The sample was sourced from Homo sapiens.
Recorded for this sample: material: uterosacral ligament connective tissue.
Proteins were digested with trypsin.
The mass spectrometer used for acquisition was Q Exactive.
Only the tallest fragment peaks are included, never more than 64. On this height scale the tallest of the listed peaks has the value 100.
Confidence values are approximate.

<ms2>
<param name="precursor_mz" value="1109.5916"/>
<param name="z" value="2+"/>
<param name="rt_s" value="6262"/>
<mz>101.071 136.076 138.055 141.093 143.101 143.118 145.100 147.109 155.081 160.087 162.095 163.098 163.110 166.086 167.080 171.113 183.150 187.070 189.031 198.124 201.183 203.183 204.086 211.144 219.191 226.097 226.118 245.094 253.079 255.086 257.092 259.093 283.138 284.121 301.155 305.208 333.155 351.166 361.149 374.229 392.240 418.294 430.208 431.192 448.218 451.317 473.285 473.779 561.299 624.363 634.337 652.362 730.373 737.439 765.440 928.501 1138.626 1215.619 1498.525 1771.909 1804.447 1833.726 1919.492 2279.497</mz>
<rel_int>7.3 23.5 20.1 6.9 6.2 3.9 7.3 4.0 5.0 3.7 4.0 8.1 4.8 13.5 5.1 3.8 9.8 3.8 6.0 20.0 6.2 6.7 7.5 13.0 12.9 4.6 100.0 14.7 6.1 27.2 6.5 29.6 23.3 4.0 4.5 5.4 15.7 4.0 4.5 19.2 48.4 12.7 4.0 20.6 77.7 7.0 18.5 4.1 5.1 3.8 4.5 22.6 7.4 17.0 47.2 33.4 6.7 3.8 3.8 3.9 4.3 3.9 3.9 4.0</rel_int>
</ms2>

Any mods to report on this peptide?
Yes, namely an iTRAQ 8-plex tag on the N-terminus.

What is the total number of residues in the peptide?
17 residues long.

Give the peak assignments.
y4 = 448.218; b1 = 392.240; b4 = 765.440; b5 = 928.501; immonium Y = 136.076; int(PQG) = 283.138; b3 = 652.362; y4-17 = 431.192; y3-18 = 333.155; y1 = 166.086; immonium Q = 101.071; b7 = 1138.626; cleaved tag = 305.208; y5 = 561.299; b3-18 = 634.337; y4-18 = 430.208; y3 = 351.166; a3 = 624.363

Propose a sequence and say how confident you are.
1. (itraq8)-SPYLYPLYGLGELPQGF	confident

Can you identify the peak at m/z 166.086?
The peak at m/z 166.086 belongs to y1, i.e. the last residue (F), charge 1+.

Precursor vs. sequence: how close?
Error in ppm: +1.0 (calculated m/z 1109.5905).

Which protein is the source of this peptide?
Rab GDP dissociation inhibitor alpha (GDI1, P31150), residues 222 to 238; the same sequence is also encoded elsewhere (other genes: 1).

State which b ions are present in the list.
b1, b3, b4, b5 and b7.